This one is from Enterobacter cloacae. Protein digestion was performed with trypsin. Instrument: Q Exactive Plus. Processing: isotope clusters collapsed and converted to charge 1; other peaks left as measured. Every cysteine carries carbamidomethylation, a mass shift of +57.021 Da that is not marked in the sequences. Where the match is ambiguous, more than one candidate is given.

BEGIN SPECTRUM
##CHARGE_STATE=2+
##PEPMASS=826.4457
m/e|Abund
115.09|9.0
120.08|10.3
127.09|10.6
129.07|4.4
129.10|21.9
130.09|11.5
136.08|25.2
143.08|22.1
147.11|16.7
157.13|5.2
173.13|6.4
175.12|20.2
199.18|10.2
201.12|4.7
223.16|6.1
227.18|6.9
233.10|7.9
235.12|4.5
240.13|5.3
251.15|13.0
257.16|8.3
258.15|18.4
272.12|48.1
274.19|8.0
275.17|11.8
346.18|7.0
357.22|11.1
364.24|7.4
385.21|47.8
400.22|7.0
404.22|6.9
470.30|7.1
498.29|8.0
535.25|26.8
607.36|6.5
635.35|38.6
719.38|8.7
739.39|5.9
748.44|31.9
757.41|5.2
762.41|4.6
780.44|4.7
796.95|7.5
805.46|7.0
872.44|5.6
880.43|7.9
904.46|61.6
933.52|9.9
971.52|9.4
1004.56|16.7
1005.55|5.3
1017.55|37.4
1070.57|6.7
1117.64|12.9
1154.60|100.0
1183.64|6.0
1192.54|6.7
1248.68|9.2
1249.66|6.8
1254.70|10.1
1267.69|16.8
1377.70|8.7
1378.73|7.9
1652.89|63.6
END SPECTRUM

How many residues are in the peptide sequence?
15 residues long.

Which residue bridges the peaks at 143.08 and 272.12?
Taking the difference yields 129.04, in agreement with glutamate (E), residue mass 129.04.

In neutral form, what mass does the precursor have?
The calculation (m/z − 1.00728) × 2 returns 1650.877 Da.

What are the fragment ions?
147.11 -> y1 +K, 275.17 -> y2 +Q, 404.22 -> y3 +E, 535.25 -> y4 +M, 719.38 -> y6 +AI, 904.46 -> y8 +GQ, 1017.55 -> y9 +I, 1154.60 -> y10 +H, 1267.69 -> y11 +I, 143.08 -> b2 +AA, 272.12 -> b3 +E, 385.21 -> b4 +I, 498.29 -> b5 +I, 635.35 -> b6 +H, 748.44 -> b7 +I, 805.46 -> b8 +G, 933.52 -> b9 +Q, 1004.56 -> b10 +A, 1117.64 -> b11 +I, 1248.68 -> b12 +M, 129.10 -> y1-H2O, 130.09 -> y1-NH3, 257.16 -> y2-H2O, 258.15 -> y2-NH3, 1249.66 -> y11-H2O, 115.09 -> a2, 357.22 -> a4, 470.30 -> a5, 199.18 -> internal-II-CO, 223.16 -> internal-IH-CO, 227.18 -> internal-II, 251.15 -> internal-IH, 364.24 -> internal-IIH

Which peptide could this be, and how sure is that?
AAEIIHIGQAIMEQK
Match confidence: almost certain, 99%
Competing matches: -

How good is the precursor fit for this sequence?
The calculated m/z comes out at 826.4454, for an error of +0.3 ppm.

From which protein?
Soluble pyridine nucleotide transhydrogenase (sthA, A0A330EN54), residues 417 to 431; it is shared, with other genes numbering 1.

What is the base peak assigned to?
The peak at m/z 1154.60 is assigned to y10, which represents the last 10 residues (HIGQAIMEQK), charge 1+.